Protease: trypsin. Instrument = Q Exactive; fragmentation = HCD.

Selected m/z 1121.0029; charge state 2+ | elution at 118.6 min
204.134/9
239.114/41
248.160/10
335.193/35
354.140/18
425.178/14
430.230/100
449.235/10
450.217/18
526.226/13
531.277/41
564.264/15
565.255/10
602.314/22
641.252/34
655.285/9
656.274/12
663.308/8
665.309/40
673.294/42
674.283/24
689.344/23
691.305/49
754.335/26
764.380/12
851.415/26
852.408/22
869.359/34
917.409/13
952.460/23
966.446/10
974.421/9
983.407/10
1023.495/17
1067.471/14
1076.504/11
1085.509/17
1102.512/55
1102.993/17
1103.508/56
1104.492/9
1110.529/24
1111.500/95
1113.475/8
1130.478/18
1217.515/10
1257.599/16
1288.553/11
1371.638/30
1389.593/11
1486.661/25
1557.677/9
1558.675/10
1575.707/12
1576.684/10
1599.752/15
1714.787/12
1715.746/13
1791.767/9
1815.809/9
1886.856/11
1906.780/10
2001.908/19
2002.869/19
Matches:
- HTDATDIDNFSATSTTNNSTK (fair)
Peak annotations: b2 = 239.11 | y2 = 248.16 | y3 = 335.19 | b3 = 354.14 | b4 = 425.18 | y4 = 449.24 | b5 = 526.23 | b6 = 641.25 | b7 = 754.34 | y8 = 852.41 | b8 = 869.36 | b9 = 983.41 | b10 = 1130.48 | b11 = 1217.52 | b12 = 1288.55 | b13 = 1389.59 | y19 = 2002.87